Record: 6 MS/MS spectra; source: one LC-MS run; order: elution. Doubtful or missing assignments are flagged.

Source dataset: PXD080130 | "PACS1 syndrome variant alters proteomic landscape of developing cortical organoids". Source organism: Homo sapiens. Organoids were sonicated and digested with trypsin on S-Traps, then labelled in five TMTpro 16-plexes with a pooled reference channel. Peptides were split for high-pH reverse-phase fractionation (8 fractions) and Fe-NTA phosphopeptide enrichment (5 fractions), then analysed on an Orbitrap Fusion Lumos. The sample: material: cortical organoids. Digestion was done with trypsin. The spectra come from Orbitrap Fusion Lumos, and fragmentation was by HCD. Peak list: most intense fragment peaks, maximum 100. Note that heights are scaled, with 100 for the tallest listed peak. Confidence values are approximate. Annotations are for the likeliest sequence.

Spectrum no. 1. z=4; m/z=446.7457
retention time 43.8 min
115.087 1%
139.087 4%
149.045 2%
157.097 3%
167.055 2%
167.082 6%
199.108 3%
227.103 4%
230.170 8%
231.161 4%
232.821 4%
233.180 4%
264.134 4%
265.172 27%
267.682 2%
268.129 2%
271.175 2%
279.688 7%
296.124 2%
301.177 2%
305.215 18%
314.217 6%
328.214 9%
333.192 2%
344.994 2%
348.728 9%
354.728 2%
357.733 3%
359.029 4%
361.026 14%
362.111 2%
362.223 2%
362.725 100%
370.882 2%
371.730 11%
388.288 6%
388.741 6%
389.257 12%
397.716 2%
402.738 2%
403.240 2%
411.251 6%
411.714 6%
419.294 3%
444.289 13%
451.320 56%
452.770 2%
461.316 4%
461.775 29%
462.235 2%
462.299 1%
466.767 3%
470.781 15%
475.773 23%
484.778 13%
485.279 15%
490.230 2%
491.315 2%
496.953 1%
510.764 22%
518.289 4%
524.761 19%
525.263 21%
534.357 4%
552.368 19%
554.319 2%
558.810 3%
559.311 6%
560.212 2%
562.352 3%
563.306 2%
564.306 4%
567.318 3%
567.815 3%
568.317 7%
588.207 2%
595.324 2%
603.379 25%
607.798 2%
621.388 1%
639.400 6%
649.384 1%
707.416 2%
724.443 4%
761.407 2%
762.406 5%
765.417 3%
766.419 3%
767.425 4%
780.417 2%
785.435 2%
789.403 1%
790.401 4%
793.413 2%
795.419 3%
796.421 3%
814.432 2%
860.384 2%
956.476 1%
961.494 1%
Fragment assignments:
451.32 y1
552.37 y2
639.40 y3
461.32 b1
231.16 b1^2
279.69 b2^2
328.21 b3^2
411.71 b4^2
524.76 b6^2
534.36 y2-H2O
267.68 y2-H2O^2
621.39 y3-H2O
271.18 b2-NH3^2
724.44 b4-H3PO4
362.73 b4-H3PO4^2
411.25 b5-H3PO4^2
475.77 b6-H3PO4^2
567.82 b8-H3PO4^2
607.80 b8-H2O^2
595.32 p^3
362.11 int PPS(ph)
588.21 int PPS(ph)PE
305.22 intact tag
525.26 b6^2+i
Best candidate: (tmtpro)-RPPS(ph)PEPSTK(tmtpro)
Probability: 0.99

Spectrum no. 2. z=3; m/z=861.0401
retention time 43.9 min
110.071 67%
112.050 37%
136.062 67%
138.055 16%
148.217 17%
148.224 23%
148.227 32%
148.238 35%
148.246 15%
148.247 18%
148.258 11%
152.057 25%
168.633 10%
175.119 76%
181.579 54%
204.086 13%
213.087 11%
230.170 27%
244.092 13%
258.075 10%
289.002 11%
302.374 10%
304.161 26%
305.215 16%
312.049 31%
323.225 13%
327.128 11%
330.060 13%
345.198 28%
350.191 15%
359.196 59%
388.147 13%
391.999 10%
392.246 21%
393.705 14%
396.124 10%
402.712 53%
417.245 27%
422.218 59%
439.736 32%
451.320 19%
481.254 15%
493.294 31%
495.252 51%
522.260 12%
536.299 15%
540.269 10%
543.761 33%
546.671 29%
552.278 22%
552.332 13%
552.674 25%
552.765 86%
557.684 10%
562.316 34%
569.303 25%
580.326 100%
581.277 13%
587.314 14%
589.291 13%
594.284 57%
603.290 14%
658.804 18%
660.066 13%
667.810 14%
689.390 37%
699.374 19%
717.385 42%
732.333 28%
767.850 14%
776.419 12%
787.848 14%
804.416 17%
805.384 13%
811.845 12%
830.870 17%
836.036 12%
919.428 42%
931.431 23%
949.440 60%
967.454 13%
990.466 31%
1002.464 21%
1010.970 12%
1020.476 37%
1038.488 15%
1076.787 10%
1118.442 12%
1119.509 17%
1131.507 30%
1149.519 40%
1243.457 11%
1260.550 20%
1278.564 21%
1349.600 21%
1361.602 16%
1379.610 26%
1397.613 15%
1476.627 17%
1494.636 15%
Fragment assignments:
175.12 y1
304.16 y2
417.25 y3
392.25 b1
493.29 b2
580.33 b3
717.39 b4
359.20 b4^2
804.42 b5
402.71 b5^2
495.25 b7^2
552.77 b8^2
603.29 b9^2
667.81 b10^2
732.33 b11^2
767.85 b12^2
587.31 y5-H3PO4
805.38 y7-H3PO4
949.44 y9-H3PO4
1020.48 y10-H3PO4
1149.52 y11-H3PO4
1278.56 y12-H3PO4
1379.61 y13-H3PO4
1494.64 y14-H3PO4
811.85 y15-H3PO4^2
562.32 b3-H2O
699.37 b4-H2O
350.19 b4-H2O^2
393.71 b5-H2O^2
422.22 b6-H2O^2
543.76 b8-H2O^2
594.28 b9-H2O^2
658.80 b10-H2O^2
787.85 b13-NH3^2
830.87 b14-H2O^2
552.33 a3
689.39 a4
776.42 a5
244.09 int QD
388.15 int SGQD
110.07 immonium H
305.22 intact tag
Best candidate: (tmtpro)-STSHSGQDTEEAGSSMST(ph)LER
Probability: 0.45
Close rivals: (tmtpro)-STSHSGQDTEEAGSSMS(ph)TLER 0.40; (tmtpro)-STSHSGQDTEEAGSS(ph)MSTLER 0.05
The site of the modification is ambiguous.

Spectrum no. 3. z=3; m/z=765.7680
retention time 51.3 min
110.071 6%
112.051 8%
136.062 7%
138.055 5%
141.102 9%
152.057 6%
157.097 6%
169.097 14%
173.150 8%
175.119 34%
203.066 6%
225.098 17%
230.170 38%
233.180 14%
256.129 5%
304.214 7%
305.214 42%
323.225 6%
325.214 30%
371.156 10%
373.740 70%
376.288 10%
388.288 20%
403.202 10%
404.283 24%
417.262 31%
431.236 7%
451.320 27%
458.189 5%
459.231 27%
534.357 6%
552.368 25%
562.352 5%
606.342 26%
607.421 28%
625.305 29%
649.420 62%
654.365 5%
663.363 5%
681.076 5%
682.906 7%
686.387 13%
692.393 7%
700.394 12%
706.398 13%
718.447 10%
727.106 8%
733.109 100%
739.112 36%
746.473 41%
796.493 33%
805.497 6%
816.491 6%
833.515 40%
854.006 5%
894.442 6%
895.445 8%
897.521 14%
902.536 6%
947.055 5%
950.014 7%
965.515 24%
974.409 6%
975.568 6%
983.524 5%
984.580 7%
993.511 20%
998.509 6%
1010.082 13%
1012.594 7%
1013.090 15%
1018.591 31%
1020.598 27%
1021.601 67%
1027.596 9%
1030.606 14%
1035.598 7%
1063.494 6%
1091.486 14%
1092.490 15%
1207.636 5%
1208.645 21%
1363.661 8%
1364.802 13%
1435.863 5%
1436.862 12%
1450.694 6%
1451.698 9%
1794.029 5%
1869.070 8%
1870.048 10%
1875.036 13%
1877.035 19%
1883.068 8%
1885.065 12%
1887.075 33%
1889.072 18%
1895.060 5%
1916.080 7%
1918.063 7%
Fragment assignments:
175.12 y1
607.42 y2
304.21 y2^2
833.52 y4
417.26 y4^2
404.28 b1
606.34 b3
663.36 b4
718.45 y3-H2O
816.49 y4-NH3
902.54 y5-H3PO4
796.49 y9-H3PO4^2
854.01 y10-H3PO4^2
1794.03 y11-H3PO4
897.52 y11-H3PO4^2
1364.80 b8-H3PO4
682.91 b8-H3PO4^2
376.29 a1
733.11 p-H3PO4^3
305.21 intact tag
Best candidate: (tmtpro)-VSDGVTK(tmtpro)S(ph)PEK(tmtpro)R
Probability: 0.98

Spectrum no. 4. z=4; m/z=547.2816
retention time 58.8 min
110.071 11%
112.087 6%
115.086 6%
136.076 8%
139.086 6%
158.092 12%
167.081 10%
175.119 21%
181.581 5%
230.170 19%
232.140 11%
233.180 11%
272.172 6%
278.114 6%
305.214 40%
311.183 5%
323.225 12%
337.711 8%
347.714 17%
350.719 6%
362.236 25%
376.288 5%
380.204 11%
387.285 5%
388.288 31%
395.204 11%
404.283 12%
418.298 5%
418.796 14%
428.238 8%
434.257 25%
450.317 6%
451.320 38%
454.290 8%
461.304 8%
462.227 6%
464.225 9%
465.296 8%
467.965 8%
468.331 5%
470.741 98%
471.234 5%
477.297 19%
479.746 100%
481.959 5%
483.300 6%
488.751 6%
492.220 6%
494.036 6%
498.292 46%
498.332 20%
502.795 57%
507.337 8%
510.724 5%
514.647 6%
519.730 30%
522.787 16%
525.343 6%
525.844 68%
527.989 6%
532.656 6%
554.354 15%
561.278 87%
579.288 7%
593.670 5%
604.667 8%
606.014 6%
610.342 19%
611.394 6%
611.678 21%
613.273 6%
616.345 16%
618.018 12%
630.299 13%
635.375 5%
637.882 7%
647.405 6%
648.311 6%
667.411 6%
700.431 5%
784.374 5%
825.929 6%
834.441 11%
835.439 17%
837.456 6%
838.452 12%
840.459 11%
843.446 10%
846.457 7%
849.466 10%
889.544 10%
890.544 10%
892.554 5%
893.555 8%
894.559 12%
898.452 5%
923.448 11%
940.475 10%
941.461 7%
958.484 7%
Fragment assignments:
175.12 y1
232.14 y2
395.20 y3
404.28 b1
418.80 b2^2
468.33 b3^2
525.84 b4^2
554.35 b5^2
454.29 b7^3
158.09 y1-NH3
464.23 y4-H3PO4
561.28 y5-H3PO4
519.73 y9-H3PO4^2
376.29 a1
522.79 p-H3PO4^4
311.18 int GPR
647.41 int K(tmtpro)VD
112.09 immonium R-NH3
136.08 immonium Y
305.21 intact tag
Best candidate: (tmtpro)-VK(tmtpro)VDGPRS(ph)PS(ph)YGR
Probability: 0.99

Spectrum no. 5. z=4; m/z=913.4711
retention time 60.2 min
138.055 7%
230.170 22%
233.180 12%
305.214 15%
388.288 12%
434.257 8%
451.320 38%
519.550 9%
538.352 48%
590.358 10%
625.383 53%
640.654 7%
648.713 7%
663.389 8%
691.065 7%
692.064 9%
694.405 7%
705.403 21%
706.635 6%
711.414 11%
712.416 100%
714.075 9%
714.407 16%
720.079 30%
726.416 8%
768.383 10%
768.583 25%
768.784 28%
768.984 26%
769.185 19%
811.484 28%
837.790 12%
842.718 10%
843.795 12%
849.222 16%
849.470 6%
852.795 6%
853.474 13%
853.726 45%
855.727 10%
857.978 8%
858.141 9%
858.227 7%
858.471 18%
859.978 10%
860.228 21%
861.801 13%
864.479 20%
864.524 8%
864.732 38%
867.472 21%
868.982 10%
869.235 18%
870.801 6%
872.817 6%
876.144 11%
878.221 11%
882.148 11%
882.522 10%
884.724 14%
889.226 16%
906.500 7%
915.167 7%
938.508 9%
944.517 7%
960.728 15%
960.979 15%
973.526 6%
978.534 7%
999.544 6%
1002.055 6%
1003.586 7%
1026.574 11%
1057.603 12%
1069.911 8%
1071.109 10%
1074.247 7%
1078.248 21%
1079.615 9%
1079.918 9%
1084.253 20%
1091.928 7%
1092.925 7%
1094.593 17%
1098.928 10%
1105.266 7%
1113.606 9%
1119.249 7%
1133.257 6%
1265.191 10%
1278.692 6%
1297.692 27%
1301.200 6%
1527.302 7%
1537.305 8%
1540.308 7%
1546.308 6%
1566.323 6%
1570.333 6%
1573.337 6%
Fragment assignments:
451.32 y1
538.35 y2
625.38 y3
712.42 y4
811.48 y5
882.52 y6
1026.57 y8
1113.61 y9
1297.69 y11
434.26 b1
590.36 b2
1003.59 b12^2
694.41 y4-H2O
305.21 intact tag
Best candidate: (tmtpro)-ERPVQSLK(tmtpro)TSRDT(ph)S(ph)PSSGSAVSSSK(tmtpro)
Probability: 0.25
Close rivals: (tmtpro)-ERPVQS(ph)LK(tmtpro)TSRDTS(ph)PSSGSAVSSSK(tmtpro) 0.20; (tmtpro)-ERPVQSLK(tmtpro)T(ph)SRDTS(ph)PSSGSAVSSSK(tmtpro) 0.10; (tmtpro)-ERPVQSLK(tmtpro)TSRDTS(ph)PS(ph)SGSAVSSSK(tmtpro) 0.10; anything else 0.35
The site of the modification is ambiguous.

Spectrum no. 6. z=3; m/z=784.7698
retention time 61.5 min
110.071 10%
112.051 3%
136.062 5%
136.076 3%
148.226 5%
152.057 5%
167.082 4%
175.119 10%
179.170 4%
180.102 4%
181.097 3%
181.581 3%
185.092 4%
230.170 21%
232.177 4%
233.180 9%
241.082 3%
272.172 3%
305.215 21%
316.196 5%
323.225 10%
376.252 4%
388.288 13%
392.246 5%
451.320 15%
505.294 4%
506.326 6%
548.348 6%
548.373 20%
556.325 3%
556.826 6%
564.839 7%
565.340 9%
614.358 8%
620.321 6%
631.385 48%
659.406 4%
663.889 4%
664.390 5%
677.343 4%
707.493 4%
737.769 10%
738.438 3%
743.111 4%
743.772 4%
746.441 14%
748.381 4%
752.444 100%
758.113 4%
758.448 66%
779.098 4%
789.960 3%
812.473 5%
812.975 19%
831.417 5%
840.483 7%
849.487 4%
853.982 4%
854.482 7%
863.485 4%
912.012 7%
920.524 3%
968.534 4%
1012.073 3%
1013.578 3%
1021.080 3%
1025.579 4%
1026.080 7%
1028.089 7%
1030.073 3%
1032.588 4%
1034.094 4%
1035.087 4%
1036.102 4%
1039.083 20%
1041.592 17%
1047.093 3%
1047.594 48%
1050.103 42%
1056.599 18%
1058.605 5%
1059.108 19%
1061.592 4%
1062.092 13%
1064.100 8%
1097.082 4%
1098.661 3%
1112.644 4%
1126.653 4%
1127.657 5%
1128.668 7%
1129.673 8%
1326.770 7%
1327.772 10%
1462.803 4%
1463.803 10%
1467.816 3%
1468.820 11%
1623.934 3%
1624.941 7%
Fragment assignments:
451.32 y1
548.37 y2
1128.67 y7
564.84 y7^2
1326.77 y9
663.89 y9^2
1623.93 y12
812.47 y12^2
392.25 b1
548.35 b2
659.41 y3-H2O
556.33 y7-NH3^2
631.39 b3-H3PO4
316.20 b3-H3PO4^2
1126.65 b8-H3PO4
853.98 b13-H3PO4^2
779.10 p-NH3^3
305.22 intact tag
664.39 y9^2+i
854.48 b13-H3PO4^2+i
1127.66 b8-H3PO4+i
1129.67 y7+i
1327.77 y9+i
Best candidate: (tmtpro)-SRT(ph)PSLPTPPTREPK(tmtpro)
Probability: 0.99